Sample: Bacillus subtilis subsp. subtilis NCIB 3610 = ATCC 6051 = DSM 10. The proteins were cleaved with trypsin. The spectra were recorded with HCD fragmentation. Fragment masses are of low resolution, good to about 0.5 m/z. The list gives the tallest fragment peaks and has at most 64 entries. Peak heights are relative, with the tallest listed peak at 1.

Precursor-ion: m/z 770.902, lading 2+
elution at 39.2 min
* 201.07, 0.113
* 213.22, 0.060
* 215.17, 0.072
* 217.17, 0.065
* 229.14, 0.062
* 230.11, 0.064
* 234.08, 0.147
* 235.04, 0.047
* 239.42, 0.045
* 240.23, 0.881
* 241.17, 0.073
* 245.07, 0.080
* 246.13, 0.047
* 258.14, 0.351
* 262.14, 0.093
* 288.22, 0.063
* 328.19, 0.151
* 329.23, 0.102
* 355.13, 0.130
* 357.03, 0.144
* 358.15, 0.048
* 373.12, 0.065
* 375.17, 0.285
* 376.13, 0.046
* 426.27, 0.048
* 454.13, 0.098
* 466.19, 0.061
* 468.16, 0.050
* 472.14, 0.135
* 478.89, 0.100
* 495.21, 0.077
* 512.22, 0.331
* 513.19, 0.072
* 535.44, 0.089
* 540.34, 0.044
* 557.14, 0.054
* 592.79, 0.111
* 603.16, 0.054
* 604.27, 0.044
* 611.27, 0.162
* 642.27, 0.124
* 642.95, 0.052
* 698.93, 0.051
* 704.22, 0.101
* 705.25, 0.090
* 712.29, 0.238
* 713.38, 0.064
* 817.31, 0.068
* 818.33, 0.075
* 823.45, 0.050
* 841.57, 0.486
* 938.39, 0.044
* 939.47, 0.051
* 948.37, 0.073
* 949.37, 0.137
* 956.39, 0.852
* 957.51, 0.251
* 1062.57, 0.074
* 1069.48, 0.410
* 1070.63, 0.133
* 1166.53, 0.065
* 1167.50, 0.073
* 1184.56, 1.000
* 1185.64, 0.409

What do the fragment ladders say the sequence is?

The precursor ion (m/z 770.902, charge 2+) has a neutral mass of 1539.789 Da.

y series read C-terminus first; origin at water plus a proton (19.018):
y2 288.22: +269.20 = tentatively L/I + R, order unknown
y3 375.17: +86.95 = S
y4 512.22: +137.05 = H
y5 611.27: +99.05 = V
y6 712.29: +101.02 = T
y7 841.57: +129.28 = E
y8 956.39: +114.82 = D
y9 1069.48: +113.09 = L/I
y10 1184.56: +115.08 = D
Step from the final y ion to the whole peptide (MH+): 356.24 = a gap that this step does not resolve

b-ion series, N-terminus onward, starting at 1.007 (a proton):
b? 258.14: +257.13 = tentatively A + W, or C(+57.02) + P, or E + K/Q, or R + T, order unknown
b? 357.03: +98.89 = V
b? 472.14: +115.11 = D

Partial sequence: [257.13 Da]VDLDETVHS[269.20 Da]. Mass does not tell L from I, so L stands for either.

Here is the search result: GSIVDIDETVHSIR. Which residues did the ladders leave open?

257.13 Da is GSI, whose residues add up to 257.138.
269.20 Da is IR, whose residues add up to 269.185.
Peptide mass: 1539.789 Da (calculated).

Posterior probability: 0.99
Assigned peaks:
  230.11 a3
  258.14 b3
  288.22 y2
  357.03 b4
  375.17 y3
  376.13 y3+i
  454.13 b5-H2O
  472.14 b5
  478.89 y8^2
  495.21 y4-NH3
  512.22 y4
  513.19 y4+i
  535.44 y9^2
  592.79 y10^2
  611.27 y5
  642.27 y11^2
  698.93 y12^2
  712.29 y6
  713.38 y6+i
  823.45 y7-H2O
  841.57 y7
  938.39 y8-H2O
  939.47 y8-NH3
  956.39 y8
  957.51 y8+i
  1069.48 y9
  1070.63 y9+i
  1167.50 y10-NH3
  1184.56 y10
  1185.64 y10+i